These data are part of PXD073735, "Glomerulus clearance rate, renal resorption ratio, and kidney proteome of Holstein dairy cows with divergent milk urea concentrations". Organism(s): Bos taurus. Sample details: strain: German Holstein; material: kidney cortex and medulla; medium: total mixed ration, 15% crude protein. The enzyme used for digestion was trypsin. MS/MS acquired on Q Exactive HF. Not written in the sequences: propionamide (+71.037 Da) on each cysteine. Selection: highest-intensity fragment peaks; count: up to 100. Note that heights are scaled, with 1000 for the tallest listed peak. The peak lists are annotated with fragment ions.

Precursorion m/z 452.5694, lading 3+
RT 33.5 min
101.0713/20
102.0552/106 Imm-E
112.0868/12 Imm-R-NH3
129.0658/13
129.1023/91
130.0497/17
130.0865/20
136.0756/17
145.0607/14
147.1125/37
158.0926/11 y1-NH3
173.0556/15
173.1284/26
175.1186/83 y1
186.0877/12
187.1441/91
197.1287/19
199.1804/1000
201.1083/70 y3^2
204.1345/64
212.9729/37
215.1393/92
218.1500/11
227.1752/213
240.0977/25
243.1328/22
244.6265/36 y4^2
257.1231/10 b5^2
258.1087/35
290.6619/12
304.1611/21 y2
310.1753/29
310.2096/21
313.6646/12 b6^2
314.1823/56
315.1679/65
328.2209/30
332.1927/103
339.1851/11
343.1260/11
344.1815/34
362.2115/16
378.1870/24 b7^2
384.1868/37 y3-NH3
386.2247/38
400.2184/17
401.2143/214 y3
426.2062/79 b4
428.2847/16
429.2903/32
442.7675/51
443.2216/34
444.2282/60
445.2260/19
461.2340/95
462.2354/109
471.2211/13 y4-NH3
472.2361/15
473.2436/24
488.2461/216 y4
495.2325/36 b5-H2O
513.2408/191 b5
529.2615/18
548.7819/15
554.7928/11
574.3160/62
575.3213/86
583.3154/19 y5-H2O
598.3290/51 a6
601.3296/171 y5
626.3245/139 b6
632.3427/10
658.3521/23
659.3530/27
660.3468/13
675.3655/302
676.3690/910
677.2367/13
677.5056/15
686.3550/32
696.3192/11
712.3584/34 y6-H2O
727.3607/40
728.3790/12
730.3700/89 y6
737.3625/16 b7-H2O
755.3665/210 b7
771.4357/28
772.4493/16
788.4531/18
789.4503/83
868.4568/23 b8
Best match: RPGDSLELSPER, 0.99
PTMs: none
Error: +1.7 ppm
Matched intensity: 30%
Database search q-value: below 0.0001
Observed mass: 1354.686 Da
Probably mixed in: LITLEQGK, 2+, precursor 451.27. Ions: y1 147.1125, y2 204.1345, b2 227.1752, b3 328.2209, y3 332.1927, y4 461.2340, y5 574.3160, y6 675.3655, y7 788.4531